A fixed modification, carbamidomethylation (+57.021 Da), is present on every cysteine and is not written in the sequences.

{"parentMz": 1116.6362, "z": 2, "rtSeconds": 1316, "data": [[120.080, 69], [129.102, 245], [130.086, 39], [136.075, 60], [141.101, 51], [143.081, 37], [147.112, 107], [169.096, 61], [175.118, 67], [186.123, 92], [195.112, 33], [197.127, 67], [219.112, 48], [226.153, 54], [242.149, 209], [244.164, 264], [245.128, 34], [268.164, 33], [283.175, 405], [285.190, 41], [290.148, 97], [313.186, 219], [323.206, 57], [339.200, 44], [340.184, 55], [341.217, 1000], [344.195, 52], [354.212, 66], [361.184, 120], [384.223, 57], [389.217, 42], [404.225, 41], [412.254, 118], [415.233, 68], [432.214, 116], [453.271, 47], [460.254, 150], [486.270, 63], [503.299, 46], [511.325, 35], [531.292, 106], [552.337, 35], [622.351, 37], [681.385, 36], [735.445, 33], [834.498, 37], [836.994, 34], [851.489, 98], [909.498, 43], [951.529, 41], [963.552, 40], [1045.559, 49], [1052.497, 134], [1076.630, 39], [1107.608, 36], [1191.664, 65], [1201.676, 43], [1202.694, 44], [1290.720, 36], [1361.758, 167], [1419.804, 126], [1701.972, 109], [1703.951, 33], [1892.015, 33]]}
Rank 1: AAVAFAPGKPLEIVEIDVAPPK
Assignment confidence: 0.99
Monoisotopic mass: 2231.2566 Da; Precursor mass error: +0.6 ppm; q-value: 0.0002; Neutral mass: 2231.258 Da; Residues whose order the peaks leave open: P7-K9, P10-D17
Interpreted peaks: y3 = 341.217, int PGK = 283.175, y2 = 244.164, y1-H2O = 129.102, b4 = 313.186, b3 = 242.149, b5 = 460.254, y13 = 1419.804, y4 = 412.254, y16 = 1701.972, y1 = 147.112, b6 = 531.292, y16 2+ = 851.489, int AFA = 290.148, int GK = 186.123, imm F = 120.080, int APGK = 354.212, y11-H2O = 1191.664, int AP = 169.096, y3-H2O = 323.206, int PLE = 340.184, y2-H2O = 226.153, int AP-CO = 141.101, int AF = 219.112, int PLEI = 453.271, b11-H2O 2+ = 503.299, int AVAF = 389.217, a4 = 285.190, y18-H2O 2+ = 951.529, y1-NH3 = 130.086, b2 = 143.081, int PGKPLE = 622.351, int PLEIV = 552.337, y5 = 511.325, int VAP = 268.164, int PP = 195.112

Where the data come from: Protein cleavage by trypsin. These are HCD spectra acquired on Q Exactive HF.